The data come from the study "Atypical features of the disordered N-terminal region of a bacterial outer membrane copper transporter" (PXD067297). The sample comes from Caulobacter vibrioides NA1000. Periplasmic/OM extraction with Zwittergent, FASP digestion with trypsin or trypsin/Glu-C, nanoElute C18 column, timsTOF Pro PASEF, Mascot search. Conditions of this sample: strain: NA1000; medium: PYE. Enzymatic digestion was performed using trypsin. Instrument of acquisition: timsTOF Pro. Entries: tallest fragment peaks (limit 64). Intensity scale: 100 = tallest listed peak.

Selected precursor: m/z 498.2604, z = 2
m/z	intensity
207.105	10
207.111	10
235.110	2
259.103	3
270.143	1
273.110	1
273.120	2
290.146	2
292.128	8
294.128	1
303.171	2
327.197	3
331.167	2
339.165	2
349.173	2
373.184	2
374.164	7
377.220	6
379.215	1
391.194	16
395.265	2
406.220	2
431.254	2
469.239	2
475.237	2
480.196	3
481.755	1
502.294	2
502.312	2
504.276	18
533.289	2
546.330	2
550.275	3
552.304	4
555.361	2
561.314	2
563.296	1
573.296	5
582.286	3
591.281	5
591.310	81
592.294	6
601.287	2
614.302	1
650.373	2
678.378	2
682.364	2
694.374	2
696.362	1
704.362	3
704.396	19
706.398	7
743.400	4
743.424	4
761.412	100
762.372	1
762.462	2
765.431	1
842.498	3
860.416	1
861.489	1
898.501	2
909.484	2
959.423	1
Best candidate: SFGLSLTDR
Probability: 99%
Other possibilities: none
Chemical formula: C43H70N12O15; Matched intensity: 69%; Bond coverage: 6 of 8; From protein: Transporter, major facilitator superfamily (CCNA_00339, A0A0H3C6K2); Residues: 268-276
Identified fragments:
290.146 y2 +DR
391.194 y3 +T
504.276 y4 +L
591.310 y5 +S
704.396 y6 +L
761.412 y7 +G
235.110 b2 +SF
292.128 b3 +G
273.120 y2-NH3
373.184 y3-H2O
374.164 y3-NH3
573.296 y5-H2O
743.400 y7-H2O
207.111 a2